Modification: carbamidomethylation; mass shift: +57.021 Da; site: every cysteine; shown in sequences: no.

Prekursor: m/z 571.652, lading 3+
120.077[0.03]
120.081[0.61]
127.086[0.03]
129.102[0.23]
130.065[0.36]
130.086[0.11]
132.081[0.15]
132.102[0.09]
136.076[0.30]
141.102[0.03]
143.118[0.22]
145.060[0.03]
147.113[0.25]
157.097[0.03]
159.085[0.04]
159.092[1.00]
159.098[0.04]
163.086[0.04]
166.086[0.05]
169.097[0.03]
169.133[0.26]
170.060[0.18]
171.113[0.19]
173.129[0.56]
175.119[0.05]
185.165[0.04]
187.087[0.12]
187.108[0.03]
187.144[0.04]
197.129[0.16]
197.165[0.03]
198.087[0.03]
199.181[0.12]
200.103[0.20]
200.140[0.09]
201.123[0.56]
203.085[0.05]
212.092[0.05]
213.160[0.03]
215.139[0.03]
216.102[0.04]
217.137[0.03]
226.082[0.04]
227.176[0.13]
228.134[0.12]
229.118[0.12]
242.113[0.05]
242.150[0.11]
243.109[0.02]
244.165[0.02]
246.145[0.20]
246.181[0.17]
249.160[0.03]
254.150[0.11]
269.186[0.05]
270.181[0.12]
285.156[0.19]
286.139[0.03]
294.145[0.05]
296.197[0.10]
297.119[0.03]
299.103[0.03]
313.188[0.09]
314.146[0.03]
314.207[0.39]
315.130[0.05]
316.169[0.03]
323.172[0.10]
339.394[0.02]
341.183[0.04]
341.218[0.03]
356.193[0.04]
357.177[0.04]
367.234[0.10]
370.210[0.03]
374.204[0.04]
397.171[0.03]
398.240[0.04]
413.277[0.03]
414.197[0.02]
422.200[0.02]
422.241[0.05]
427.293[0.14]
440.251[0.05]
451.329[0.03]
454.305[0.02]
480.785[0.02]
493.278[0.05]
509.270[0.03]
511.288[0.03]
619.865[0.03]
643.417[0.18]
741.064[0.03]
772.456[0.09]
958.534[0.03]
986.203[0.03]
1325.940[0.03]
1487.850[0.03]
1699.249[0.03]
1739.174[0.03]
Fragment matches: 129.102 [y1-H2O], 130.086 [y1-NH3], 145.060 [b2], 147.113 [y1], 159.092 [imm(W)], 242.113 [b3], 246.181 [y2], 254.150 [int(GPV)], 270.181 [int(VVA)], 285.156 [int(GLN)], 296.197 [int(PVV)], 313.188 [a4], 316.169 [int(AMI)], 323.172 [b4-H2O], 341.183 [b4], 341.218 [int(LNI)], 367.234 [int(PVVA)], 398.240 [int(GLNI)], 414.197 [int(EGLN)], 422.241 [b5-H2O], 440.251 [b5], 493.278 [b6-H2O], 511.288 [b6], 643.417 [y6], 772.456 [y7], 958.534 [y8]
Proposed peptides:
1. SGPVVAMIWEGLNIVK [99%]
Modifications: none
Intensity explained: 32%
Bond coverage: 10 of 15
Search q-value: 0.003
Precursor neutral mass: 1711.934 Da
Residues whose order the peaks leave open: S1-G2, M7-I8, G11-I14

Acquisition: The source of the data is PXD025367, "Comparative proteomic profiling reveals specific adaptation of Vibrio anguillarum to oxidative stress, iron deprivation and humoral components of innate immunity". Sample conditions: organism: Vibrio anguillarum. Proteolysis: trypsin. Note that the data were acquired on Q Exactive with HCD fragmentation.